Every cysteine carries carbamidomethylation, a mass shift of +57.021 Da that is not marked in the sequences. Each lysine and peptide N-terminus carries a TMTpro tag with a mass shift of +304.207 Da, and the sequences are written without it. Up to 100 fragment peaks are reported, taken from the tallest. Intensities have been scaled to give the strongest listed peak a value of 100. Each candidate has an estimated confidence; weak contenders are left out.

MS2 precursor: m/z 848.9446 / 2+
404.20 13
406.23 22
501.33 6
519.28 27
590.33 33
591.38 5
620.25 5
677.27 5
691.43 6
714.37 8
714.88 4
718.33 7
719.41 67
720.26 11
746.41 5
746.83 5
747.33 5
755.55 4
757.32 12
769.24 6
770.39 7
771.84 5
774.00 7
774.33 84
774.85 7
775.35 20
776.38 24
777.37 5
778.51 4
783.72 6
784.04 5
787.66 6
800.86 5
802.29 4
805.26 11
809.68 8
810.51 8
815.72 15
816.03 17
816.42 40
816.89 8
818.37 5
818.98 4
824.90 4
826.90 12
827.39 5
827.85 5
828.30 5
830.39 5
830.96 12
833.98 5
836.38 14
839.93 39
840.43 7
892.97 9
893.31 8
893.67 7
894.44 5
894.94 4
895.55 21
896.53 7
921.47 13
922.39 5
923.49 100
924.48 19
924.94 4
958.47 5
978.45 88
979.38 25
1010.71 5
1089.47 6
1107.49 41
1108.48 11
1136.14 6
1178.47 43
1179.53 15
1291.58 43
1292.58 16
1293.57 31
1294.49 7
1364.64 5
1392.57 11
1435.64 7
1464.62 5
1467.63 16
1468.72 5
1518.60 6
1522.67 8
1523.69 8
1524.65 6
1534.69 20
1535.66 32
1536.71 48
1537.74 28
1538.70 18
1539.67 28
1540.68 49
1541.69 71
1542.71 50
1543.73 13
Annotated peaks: 404.20 is y4 | 620.25 is y6 +SE | 677.27 is y7 +G | 774.33 is y8 +P | 921.47 is y9 +F | 978.45 is y10 +G | 1107.49 is y11 +E | 1178.47 is y12 +A | 1291.58 is y13 +L | 406.23 is b1 +T | 519.28 is b2 +L | 590.33 is b3 +A | 719.41 is b4 +E | 776.38 is b5 +G | 923.49 is b6 +F | 1293.57 is b10 | 1364.64 is b11 +A | 1435.64 is b12 +A | 1522.67 is b13 +S | 757.32 is y8-NH3 | 1089.47 is y11-H2O | 501.33 is b2-H2O | 691.43 is a4 | 895.55 is a6 | 839.93 is precursor-H2O^2 | 591.38 is b3 M+1 | 720.26 is b4 M+1 | 777.37 is b5 M+1 | 922.39 is y9 M+1 | 924.48 is b6 M+1 | 979.38 is y10 M+1 | 1108.48 is y11 M+1 | 1179.53 is y12 M+1 | 1292.58 is y13 M+1 | 1294.49 is b10 M+1 | 1523.69 is b13 M+1
Best candidate: TLAEGFPGSEAASR
Estimated confidence: 0.99
Runners-up: none found
Mods: only the fixed ones | Chemical formula: C67[13C]7H118N18[15N]2O25 | Calculated monoisotopic mass: 1695.8753 Da | Precursor mass error: -0.4 ppm | Bond coverage: 12 of 13 | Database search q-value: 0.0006 | Observed mass: 1695.875 Da

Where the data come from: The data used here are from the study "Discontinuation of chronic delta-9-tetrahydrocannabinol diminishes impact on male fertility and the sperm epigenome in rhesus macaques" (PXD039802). Biological source: Macaca mulatta. Seminal fluid proteins digested on S-Trap micro with trypsin, labelled with TMTpro 18-plex in two plexes with pooled references; 2D reversed-phase fractionation (20 fractions), 140-min LC, Orbitrap Fusion SPS-MS3. Enzymatic digestion was performed using trypsin. The spectra were recorded on Orbitrap Fusion. Fragment masses are of low resolution, good to about 0.5 m/z.